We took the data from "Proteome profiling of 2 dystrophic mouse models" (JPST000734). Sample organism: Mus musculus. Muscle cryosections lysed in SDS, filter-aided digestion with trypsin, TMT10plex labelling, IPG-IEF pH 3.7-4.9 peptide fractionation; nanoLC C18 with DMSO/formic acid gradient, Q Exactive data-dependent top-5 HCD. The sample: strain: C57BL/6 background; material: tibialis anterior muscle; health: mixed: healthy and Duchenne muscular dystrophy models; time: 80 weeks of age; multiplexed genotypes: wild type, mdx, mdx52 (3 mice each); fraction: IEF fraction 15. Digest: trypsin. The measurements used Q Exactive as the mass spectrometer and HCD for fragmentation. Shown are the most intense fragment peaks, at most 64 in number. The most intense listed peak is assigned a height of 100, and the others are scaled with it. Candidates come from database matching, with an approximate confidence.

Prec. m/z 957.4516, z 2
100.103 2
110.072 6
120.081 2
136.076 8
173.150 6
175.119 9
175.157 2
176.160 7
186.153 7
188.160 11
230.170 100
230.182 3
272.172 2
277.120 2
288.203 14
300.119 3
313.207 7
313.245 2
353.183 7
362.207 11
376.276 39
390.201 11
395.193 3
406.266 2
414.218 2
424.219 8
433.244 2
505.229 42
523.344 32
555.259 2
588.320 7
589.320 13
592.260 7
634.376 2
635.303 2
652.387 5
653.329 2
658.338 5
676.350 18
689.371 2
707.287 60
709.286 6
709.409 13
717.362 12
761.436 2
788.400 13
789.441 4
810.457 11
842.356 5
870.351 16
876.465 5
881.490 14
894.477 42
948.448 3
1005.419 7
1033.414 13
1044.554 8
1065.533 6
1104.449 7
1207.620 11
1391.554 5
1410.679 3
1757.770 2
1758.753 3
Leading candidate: (tmt)-C(cam)DSDYYATGEFK(tmt)
Confidence: confident, 99%
Could also be: none
Mods: a TMT 6/10/11-plex tag on the N-terminus, carbamidomethylation on C1 and a TMT 6/10/11-plex tag on K12
Chemical formula: C79[13C]8H126N16[15N]2O28S
Bonds covered: 11 of 11
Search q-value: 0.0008
Taxon: Mus musculus
Residues the ladder does not order: none
Peak identities:
y1: 376.276
y2: 523.344
y3: 652.387
y4: 709.409
y5: 810.457
y6: 881.490
y7: 1044.554
y8: 1207.620
b1: 390.201
b2: 505.229
b3: 592.260
b4: 707.287
b5: 870.351
b6: 1033.414
b7: 1104.449
b10: 1391.554
y3-H2O: 634.376
a1: 362.207
a5: 842.356
a6: 1005.419
precursor-H2O^2: 948.448
internal EF: 277.120
Imm-F: 120.081
Imm-Y: 136.076
cleaved tag: 230.170